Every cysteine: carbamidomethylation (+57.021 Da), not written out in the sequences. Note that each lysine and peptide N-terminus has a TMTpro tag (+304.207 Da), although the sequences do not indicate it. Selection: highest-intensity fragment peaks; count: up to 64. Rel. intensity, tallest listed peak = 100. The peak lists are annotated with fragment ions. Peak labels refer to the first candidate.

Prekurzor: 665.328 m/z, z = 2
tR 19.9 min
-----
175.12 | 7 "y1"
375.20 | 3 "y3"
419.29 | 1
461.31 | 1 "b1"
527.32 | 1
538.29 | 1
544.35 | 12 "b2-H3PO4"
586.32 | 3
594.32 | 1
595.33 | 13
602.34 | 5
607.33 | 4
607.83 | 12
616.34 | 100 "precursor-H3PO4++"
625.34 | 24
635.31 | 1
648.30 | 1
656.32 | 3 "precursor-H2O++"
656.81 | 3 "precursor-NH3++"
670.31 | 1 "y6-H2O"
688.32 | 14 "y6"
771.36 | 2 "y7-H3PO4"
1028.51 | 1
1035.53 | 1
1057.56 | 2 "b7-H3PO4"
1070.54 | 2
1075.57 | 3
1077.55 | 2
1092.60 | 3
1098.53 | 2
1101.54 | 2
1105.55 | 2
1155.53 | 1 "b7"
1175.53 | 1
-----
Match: RT(ph)PSEAER, confident, 98%
Protein: Numb-like protein (NUMBL, Q9Y6R0)
Residues: 408-415
Organism: Homo sapiens
Order taken from the database: P3-E5, A6-E7

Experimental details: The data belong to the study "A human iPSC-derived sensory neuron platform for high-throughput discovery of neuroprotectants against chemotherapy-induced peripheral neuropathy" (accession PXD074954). The material is from Homo sapiens. The sample: run type: fraction series; extract: Fe-NTA phosphopeptide enrichment; fraction: 17. The digesting enzyme was trypsin. Instrument used: Orbitrap Ascend. Fragmentation used: HCD.